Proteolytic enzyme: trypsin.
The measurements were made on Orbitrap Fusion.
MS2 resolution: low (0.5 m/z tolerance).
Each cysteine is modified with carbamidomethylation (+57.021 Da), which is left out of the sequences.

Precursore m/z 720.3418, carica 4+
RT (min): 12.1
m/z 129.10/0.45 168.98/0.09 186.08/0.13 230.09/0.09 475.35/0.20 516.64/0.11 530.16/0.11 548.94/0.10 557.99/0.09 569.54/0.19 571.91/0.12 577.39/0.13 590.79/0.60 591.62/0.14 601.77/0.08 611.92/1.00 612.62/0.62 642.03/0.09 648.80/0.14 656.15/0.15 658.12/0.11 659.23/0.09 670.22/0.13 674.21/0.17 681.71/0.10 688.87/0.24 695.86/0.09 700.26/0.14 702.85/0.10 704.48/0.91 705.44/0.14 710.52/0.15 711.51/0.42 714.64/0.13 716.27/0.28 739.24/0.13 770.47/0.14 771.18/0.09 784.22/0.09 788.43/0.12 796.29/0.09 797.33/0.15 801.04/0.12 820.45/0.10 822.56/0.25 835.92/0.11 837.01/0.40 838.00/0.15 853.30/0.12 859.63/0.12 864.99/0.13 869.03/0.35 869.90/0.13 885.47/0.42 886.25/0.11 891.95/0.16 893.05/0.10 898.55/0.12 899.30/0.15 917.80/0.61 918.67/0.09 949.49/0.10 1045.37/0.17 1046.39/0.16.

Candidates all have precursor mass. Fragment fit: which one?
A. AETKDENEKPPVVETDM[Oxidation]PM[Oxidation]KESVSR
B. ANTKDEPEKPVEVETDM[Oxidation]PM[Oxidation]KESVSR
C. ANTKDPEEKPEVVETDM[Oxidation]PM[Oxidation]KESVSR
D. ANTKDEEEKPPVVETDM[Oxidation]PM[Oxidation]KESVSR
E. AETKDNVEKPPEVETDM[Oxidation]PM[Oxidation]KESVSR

D, namely ANTKDEEEKPPVVETDM[Oxidation]PM[Oxidation]KESVSR.

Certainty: very strong, 99%
Ions assigned: {"577.39": "y5", "949.49": "y8", "548.94": "y9²⁺", "820.45": "y14²⁺", "869.03": "y15²⁺", "917.80": "y16²⁺", "611.92": "y16³⁺", "864.99": "y22³⁺", "186.08": "b2", "530.16": "b5", "788.43": "b7", "1045.37": "b9", "571.91": "b10²⁺", "891.95": "b16²⁺", "168.98": "b2-NH3", "899.30": "b8-H2O", "710.52": "b13-H2O²⁺", "475.35": "y8²⁺ or y12-H2O³⁺", "771.18": "y13²⁺ or b7-NH3"}